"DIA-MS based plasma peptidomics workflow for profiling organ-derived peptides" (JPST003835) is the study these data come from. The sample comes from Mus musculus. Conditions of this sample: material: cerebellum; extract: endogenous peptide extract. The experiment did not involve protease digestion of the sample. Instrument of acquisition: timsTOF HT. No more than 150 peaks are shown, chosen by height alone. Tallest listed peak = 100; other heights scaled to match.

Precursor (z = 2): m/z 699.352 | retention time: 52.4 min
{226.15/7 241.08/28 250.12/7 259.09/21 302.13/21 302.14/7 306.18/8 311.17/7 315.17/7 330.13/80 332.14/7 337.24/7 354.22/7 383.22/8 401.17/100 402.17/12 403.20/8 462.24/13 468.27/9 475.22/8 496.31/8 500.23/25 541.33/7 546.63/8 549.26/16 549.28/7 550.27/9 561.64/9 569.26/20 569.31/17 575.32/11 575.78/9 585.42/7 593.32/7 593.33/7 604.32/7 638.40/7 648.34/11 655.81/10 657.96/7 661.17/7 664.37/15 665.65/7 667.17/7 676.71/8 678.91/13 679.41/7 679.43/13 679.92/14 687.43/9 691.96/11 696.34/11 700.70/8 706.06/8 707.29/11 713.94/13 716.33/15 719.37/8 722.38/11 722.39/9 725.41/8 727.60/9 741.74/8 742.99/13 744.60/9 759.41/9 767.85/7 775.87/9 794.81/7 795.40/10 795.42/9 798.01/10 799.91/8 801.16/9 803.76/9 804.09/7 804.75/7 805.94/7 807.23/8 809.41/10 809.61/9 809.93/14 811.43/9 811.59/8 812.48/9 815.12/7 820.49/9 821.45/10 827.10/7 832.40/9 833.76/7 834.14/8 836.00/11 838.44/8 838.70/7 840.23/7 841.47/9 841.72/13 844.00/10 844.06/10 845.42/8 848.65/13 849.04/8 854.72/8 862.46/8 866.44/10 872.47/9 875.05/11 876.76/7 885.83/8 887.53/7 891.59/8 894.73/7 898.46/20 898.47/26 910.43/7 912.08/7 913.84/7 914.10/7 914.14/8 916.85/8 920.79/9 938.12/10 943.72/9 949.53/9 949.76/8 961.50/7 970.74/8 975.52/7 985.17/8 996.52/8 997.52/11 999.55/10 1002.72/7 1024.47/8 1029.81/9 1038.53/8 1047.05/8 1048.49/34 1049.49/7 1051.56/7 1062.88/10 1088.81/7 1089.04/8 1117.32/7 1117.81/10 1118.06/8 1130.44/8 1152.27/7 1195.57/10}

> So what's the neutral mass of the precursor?
Subtract 1.00728 from the m/z and multiply the result by 2: 1396.689 Da.

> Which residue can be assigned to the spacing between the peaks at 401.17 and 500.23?
gap=99.06; residue=valine (V); residue mass=99.07

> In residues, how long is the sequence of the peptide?
Its length is 13 residues.

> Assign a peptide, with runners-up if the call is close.
[+42.0106]-TDAAVSFAKDFLA (prob. 99%)

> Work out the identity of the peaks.
241.08 b2-H2O; 259.09 b2; 302.13 a3; 315.17 internal AKD; 330.13 b3; 401.17 b4; 500.23 b5; 569.26 b6-H2O; 575.32 y5-H2O; 593.32 y5; 664.37 y6; 716.33 b7-H2O; 811.43 y7; 898.47 y8; 997.52 y9; 1048.49 b10; 1049.49 b10 13C; 1051.56 y10-NH3; 1195.57 b11

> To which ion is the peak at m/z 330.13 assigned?
m/z 330.13 is identified as b3, representing the first 3 residues (TDA), charge 1+.